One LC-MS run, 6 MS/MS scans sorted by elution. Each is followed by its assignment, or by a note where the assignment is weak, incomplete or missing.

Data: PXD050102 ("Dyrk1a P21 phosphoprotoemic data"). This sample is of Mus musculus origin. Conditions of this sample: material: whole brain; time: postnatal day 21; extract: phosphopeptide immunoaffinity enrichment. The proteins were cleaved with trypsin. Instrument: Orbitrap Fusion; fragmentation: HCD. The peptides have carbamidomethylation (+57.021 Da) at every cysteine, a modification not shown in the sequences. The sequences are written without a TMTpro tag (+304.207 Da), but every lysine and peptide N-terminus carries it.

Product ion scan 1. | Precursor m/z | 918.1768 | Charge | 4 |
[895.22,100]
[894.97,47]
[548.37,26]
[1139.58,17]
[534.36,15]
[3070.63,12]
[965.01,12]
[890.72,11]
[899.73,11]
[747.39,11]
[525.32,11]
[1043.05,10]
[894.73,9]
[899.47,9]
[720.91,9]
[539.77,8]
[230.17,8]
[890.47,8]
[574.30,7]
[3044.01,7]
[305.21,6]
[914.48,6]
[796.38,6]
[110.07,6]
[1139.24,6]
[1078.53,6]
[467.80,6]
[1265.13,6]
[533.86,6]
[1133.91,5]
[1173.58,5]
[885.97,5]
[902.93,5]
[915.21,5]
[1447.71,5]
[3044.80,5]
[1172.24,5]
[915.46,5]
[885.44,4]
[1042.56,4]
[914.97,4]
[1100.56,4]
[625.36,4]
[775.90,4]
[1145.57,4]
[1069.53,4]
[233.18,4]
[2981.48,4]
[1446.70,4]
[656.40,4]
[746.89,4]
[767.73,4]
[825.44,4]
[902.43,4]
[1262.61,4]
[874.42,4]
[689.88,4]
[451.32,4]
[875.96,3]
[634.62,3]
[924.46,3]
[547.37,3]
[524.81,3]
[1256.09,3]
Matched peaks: y10 924.46, y12 +PG 1078.53, y12^2 539.77, y14 +PS 1262.61, y16 +PS 1446.70, b15^3 634.62, b15-H3PO4^2 902.43, immonium H 110.07, tag ion 305.21, b15-H3PO4^2 13C 902.93, y16 13C 1447.71
First choice: SDMAS[Phospho]HIQQPGGHGNPGPAPSPSPGPGPGPGASER
Posterior probability: 30%
Next best: S[Phospho]DMASHIQQPGGHGNPGPAPSPSPGPGPGPGASER, probability 20%; SDMASHIQQPGGHGNPGPAPS[Phospho]PSPGPGPGPGASER, probability 10%; anything else, probability 40%
Precursor neutral mass: 3668.678 Da

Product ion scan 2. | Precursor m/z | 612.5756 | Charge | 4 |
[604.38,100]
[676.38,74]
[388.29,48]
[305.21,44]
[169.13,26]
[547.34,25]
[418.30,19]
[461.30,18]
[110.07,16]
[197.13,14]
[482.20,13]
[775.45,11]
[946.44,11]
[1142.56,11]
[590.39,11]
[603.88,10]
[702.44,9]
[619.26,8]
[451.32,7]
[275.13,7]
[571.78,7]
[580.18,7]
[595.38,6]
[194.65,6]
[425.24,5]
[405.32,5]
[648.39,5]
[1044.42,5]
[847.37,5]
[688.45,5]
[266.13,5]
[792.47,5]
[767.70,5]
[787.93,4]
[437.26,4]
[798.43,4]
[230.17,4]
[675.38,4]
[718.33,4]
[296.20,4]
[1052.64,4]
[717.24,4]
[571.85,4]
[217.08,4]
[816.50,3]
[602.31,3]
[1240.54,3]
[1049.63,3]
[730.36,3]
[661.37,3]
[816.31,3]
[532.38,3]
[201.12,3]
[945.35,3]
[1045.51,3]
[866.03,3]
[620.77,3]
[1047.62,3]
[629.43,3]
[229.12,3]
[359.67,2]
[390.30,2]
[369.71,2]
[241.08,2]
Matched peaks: y4 580.18, y5 +H 717.24, y6 +V 816.31, y7 +E 945.35, y8 +V 1044.42, y10 +PV 1240.54, y10^2 620.77, b1 +L 418.30, b2 +E 547.34, b3 +E 676.38, b4 +V 775.45, b5^2 +K 604.38, b7^2 +PV 702.44, b9^2 +VE 816.50, b10^2 +V 866.03, y2-H3PO4 217.08, y4-H3PO4 482.20, y5-H3PO4 619.26, y6-H3PO4 718.33, y6-H3PO4^2 359.67, y7-H3PO4 847.37, y8-H3PO4 946.44, y9-H3PO4 1045.51, y10-H3PO4 1142.56, y10-H3PO4^2 571.78, y11-H3PO4^2 787.93, b5-H2O^2 595.38, a1 390.30, a3 648.39, internal PV-CO 169.13, internal PV 197.13, internal EV-CO 201.12, internal EV 229.12, internal HQ 266.13, internal HH 275.13, internal PVV 296.20, internal PVVE 425.24, internal VK 532.38, internal VKP 629.43, internal PVVEVH 661.37, immonium H 110.07, tag ion 305.21
First choice: LEEVKPVVEVHHQS[Phospho]E
Posterior probability: 99%
Next best: none
Precursor neutral mass: 2446.273 Da

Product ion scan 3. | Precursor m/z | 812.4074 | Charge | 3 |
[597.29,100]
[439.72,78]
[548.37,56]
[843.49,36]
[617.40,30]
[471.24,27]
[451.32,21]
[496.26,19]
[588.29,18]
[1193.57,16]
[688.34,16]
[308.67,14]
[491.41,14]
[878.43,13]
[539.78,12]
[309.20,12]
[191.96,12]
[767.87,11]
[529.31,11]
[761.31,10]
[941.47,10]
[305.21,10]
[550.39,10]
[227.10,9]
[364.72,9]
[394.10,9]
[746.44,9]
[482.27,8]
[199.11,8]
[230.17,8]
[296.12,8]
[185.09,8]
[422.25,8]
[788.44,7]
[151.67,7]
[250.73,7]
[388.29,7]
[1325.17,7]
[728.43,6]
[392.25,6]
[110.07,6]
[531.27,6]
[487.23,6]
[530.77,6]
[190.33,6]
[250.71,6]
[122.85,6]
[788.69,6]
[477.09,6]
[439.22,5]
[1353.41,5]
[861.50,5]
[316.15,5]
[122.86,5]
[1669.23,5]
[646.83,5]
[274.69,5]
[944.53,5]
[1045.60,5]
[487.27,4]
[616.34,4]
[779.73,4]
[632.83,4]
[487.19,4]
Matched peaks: y1 +K 451.32, y2 +P 548.37, y2^2 274.69, y5 +PES[Phospho] 941.47, y5^2 471.24, b1 +S 392.25, b2 +H 529.31, b3 +S 616.34, b3^2 308.67, b5 +FD 878.43, b5^2 439.72, b6^2 +L 496.26, b7^2 +S 539.78, b8 +D 1193.57, b8^2 597.29, b9^2 +V 646.83, y3-H3PO4 617.40, y3-H3PO4^2 309.20, y4-H3PO4 746.44, y5-H3PO4 843.49, y5-H3PO4^2 422.25, y6-H3PO4 944.53, b7-H2O^2 530.77, b8-H2O^2 588.29, b10-H2O^2 688.34, internal TP 199.11, internal PE 227.10, internal DLS 316.15, internal PES[Phospho] 394.10, immonium H 110.07, tag ion 305.21, b7-H2O^2 13C 531.27
First choice: SHSFDLSDVTTPES[Phospho]PK
Posterior probability: 99%
Next best: none
Precursor neutral mass: 2434.200 Da

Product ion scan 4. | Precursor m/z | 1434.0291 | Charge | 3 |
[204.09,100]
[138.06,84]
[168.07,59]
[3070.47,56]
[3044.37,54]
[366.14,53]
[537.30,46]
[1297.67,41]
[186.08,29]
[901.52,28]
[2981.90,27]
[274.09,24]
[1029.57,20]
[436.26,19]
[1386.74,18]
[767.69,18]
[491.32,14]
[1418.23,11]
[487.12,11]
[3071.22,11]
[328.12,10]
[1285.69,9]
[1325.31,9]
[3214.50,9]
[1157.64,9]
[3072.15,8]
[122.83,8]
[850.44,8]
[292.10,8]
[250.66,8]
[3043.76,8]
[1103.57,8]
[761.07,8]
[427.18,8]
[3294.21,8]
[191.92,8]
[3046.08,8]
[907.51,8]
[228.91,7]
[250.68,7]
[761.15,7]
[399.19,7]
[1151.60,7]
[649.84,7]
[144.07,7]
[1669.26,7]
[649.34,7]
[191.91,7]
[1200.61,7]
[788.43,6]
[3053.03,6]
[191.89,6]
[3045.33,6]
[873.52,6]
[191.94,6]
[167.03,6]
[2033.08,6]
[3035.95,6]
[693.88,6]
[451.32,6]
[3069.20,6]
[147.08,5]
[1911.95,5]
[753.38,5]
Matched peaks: y1 +Q 147.08, y10 1103.57, y11 +P 1200.61, y12 +P 1297.67, y12^2 649.34, b1 +M 436.26, b2 +T 537.30, b5 +PPG 788.43, b6 +I 901.52, b7 +Q 1029.57, b8 +Q 1157.64, b9 +Q 1285.69, b10 +T 1386.74, a6 873.52, internal PDD 328.12, internal PDDV 427.18, y12^2 13C 649.84
First choice: MTPPGIQQQTPDDVYSQVGTVSADT[Phospho]PPPHHGLQTSVQ picked at isotope +2
Posterior probability: 45%
Next best: MTPPGIQQQTPDDVYS[Phospho]QVGTVSADTPPPHHGLQTSVQ picked at isotope +2, probability 15%; MTPPGIQQQTPDDVYSQVGTVS[Phospho]ADTPPPHHGLQTSVQ picked at isotope +2, probability 15%; MTPPGIQQQTPDDVYSQVGT[Phospho]VSADTPPPHHGLQTSVQ picked at isotope +2, probability 5%; anything else, probability 20%
Precursor neutral mass: 4299.065 Da (M+2 peak)

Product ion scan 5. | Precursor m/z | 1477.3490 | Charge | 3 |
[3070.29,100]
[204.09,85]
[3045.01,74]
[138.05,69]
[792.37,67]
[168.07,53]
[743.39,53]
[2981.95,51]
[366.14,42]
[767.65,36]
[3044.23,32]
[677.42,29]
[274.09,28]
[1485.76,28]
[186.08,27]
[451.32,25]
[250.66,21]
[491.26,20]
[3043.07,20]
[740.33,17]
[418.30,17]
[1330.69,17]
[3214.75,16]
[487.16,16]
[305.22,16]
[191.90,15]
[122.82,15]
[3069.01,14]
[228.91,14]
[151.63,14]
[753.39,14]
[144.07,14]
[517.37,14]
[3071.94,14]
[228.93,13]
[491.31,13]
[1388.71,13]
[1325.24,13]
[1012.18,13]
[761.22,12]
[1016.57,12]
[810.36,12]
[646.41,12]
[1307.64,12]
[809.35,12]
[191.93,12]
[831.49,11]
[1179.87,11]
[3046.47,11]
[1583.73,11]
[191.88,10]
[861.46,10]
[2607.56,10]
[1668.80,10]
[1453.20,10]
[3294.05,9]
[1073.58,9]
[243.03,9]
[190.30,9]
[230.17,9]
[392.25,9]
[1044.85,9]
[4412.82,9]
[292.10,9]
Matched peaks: y1 +K 451.32, y3 +PE 677.42, y11 1583.73, y11^2 792.37, b1 +I 418.30, b2 +V 517.37, b3 +E 646.41, b5 +GQ 831.49, b7 +GQ 1016.57, b8 +G 1073.58, b11 +ADA 1330.69, y5-H3PO4 861.46, y10-H3PO4 1388.71, y11-H3PO4 1485.76, y11-H3PO4^2 743.39, tag ion 305.22
First choice: IVEGQGQGADAGPSADEVNNNTCSAVPPEGLMDS[Phospho]PEK picked at isotope +1
Posterior probability: 35%
Next best: IVEGQGQGADAGPSADEVN[Deamidated]NNTCSAVPPEGLMDS[Phospho]PEK, probability 20%; IVEGQGQGADAGPSADEVNNN[Deamidated]TCSAVPPEGLMDS[Phospho]PEK, probability 20%; IVEGQGQGADAGPSADEVNN[Deamidated]NTCSAVPPEGLMDS[Phospho]PEK, probability 15%
Precursor neutral mass: 4429.025 Da (M+1 peak)

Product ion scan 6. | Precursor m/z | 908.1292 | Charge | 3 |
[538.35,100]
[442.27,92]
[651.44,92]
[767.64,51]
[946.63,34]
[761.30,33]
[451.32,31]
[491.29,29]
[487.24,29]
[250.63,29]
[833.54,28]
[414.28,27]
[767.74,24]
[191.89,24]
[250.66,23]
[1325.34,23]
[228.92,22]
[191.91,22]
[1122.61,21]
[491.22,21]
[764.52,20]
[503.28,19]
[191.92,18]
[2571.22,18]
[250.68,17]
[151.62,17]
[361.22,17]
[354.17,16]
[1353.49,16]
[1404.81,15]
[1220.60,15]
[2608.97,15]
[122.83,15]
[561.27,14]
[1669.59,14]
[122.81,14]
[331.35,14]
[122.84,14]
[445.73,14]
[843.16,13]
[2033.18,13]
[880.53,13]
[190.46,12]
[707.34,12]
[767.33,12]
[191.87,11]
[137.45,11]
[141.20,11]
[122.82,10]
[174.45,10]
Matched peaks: y1 +K 451.32, y2 +S 538.35, y3 +L 651.44, y4 +I 764.52, b1 +H 442.27, b5^2 445.73, b8^2 +SSG 561.27, b9 +V 1220.60, y5-H3PO4 833.54, y6-H3PO4 946.63, b4-H3PO4^2 361.22, b9-H3PO4 1122.61, a1 414.28
First choice: HPS[Phospho]LASSGVNGGTQLS[Phospho]ILSK picked at isotope +1
Posterior probability: 90%
Next best: none
Precursor neutral mass: 2721.366 Da (M+1 peak)